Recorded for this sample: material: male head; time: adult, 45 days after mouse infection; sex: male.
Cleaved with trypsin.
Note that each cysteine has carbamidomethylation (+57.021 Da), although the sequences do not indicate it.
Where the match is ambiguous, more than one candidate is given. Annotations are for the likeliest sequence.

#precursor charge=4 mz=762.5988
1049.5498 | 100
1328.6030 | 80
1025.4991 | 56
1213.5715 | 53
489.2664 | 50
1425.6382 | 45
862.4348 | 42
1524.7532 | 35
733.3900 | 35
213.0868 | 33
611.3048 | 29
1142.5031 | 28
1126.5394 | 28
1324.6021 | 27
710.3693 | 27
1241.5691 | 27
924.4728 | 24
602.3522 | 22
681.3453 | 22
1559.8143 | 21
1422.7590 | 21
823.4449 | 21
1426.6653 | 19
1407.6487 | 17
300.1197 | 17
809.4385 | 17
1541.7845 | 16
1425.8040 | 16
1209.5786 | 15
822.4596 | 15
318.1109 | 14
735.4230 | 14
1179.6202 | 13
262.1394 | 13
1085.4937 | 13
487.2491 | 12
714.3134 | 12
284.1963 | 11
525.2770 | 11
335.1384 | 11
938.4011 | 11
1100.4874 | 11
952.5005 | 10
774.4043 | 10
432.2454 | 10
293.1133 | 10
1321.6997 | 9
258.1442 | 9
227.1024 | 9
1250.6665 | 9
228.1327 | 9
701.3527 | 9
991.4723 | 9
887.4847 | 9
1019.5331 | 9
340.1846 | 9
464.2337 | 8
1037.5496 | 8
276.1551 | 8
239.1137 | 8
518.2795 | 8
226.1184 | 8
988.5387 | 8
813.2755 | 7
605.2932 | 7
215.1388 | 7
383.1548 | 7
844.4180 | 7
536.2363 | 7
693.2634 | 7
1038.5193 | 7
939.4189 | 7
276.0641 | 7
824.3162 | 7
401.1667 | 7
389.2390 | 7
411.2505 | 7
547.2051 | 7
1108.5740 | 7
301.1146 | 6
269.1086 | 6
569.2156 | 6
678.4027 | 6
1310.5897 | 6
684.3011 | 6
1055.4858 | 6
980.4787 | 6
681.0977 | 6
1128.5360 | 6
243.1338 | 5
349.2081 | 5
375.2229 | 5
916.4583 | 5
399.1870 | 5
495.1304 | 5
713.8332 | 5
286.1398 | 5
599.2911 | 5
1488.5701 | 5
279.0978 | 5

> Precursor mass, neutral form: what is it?
Taking the proton mass 1.00728 off the m/z and then multiplying by 4 gives 3046.366 Da.

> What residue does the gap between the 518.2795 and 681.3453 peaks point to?
The gap comes to 163.0658. The residue that fits is tyrosine (Y), residue mass 163.0633.

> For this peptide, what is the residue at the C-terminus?
Lysine, K.

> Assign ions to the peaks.
924.4728 y7 | 681.3453 y5 | 1559.8143 y14 | 1422.7590 y13 | 809.4385 y6 | 1541.7845 y14-H2O | 1179.6202 y10 | 1321.6997 y12 | 258.1442 y2-H2O | 1250.6665 y11 | 1019.5331 y8-H2O | 1037.5496 y8 | 276.1551 y2 | 518.2795 y4 | 813.2755 b7 | 389.2390 y3 | 1108.5740 y9 | 301.1146 b3 | 569.2156 b5 | 1488.5701 b13

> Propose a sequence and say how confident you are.
NADMHEDM(+15.99)QETAVHTAAAALDKYEIEK - 98%
Probably co-isolated: VPDSTYEMIGGLDK, 2+, precursor 762.86. Ions: 262.1394 y2 | 375.2229 y3 | 399.1870 b4 | 432.2454 y4 | 489.2664 y5 | 602.3522 y6 | 733.3900 y7 | 862.4348 y8 | 1025.4991 y9 | 1126.5394 y10 | 1213.5715 y11 | 1328.6030 y12